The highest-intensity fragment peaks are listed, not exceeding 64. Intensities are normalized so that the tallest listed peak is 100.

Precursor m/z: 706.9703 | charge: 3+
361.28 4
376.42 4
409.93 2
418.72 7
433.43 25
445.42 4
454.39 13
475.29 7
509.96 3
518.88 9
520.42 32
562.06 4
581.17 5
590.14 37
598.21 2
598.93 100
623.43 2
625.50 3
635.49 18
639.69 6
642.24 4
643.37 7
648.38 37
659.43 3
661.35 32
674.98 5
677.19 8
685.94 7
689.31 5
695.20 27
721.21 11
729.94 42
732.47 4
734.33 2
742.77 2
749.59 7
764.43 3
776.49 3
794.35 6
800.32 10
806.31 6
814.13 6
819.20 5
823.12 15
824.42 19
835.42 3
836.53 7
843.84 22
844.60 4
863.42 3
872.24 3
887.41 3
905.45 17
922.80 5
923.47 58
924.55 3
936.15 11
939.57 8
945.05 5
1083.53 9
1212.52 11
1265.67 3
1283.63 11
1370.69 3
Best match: TEDEGEYVC[Carbamidomethyl]EASNDSGK[TMT6plex] (confidence 0.99)
PTMs: carbamidomethylation on C9 and a TMT 6/10/11-plex tag on K17
Calculated monoisotopic mass: 2117.8898 Da
Precursor error: -0.4 ppm
Intensity explained: 75%
Cleavages seen: 14 of 16
Protein match: Titin (Ttn, A2ASS6)
Residues: 4313-4329
Stretches of unproven order: T1-E2, G5-E6
Labelled peaks:
376.42 y1
433.43 y2
454.39 y7++
475.29 b4
518.88 y8++
520.42 y3
598.93 y9++
635.49 y4
643.37 b6-H2O
648.38 y10++
661.35 b6
685.94 b12++
721.21 y11-H2O++
729.94 y11++
732.47 y5-NH3
749.59 y5
800.32 b14++
806.31 b7-H2O
823.12 y13++
824.42 b7
836.53 y6
843.84 b15++
863.42 b16-H2O++
887.41 y14++
905.45 b8-H2O
923.47 b8
924.55 b8 13C
936.15 y15-H2O++
945.05 y15++
1083.53 b9
1212.52 b10
1283.63 b11
1370.69 b12

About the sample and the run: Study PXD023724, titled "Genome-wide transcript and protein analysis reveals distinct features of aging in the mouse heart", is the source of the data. In terms of species, the sample is from Mus musculus. Sample conditions: strain: Diversity Outbred; material: heart; mixed in run: 10 mice of ages 6, 12 and 18 months, both sexes. Proteins were digested with trypsin. These are CID spectra acquired on Orbitrap Fusion. Expect fragment mass errors of up to 0.5 m/z.